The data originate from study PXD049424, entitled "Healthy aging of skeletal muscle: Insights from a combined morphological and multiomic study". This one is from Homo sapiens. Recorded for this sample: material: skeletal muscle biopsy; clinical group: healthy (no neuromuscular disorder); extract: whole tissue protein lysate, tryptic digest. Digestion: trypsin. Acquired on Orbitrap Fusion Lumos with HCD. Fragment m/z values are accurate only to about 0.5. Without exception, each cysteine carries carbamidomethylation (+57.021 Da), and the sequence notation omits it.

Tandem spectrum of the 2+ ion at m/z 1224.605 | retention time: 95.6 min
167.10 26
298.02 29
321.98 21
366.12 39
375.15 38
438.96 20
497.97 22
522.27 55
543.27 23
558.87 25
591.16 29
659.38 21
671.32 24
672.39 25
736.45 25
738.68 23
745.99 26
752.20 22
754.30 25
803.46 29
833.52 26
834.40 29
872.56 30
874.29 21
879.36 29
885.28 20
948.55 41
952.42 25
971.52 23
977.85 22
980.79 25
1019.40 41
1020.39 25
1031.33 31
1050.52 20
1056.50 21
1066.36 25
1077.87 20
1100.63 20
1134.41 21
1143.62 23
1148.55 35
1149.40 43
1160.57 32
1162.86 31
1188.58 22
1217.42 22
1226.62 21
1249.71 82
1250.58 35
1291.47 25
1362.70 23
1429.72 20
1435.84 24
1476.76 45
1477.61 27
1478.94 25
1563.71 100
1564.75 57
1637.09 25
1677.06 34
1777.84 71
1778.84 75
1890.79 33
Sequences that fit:
  EPPSFITLSNITEADLETWER: 0.99
Molecular formula: C109H166N26O38
Calculated mass: 2447.1856 Da
Matched intensity: 45%
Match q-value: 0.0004
Explained peaks:
591.16: y4
671.32: b6
754.30: b7-H2O
833.52: y6
885.28: b8
948.55: y7
1019.40: y8
1020.39: y8+i
1148.55: y9
1160.57: y20^2
1249.71: y10
1250.58: y10+i
1362.70: y11
1429.72: b13
1476.76: y12
1477.61: y12+i
1563.71: y13
1564.75: y13+i
1677.06: y14
1777.84: y15
1778.84: y15+i
1890.79: y16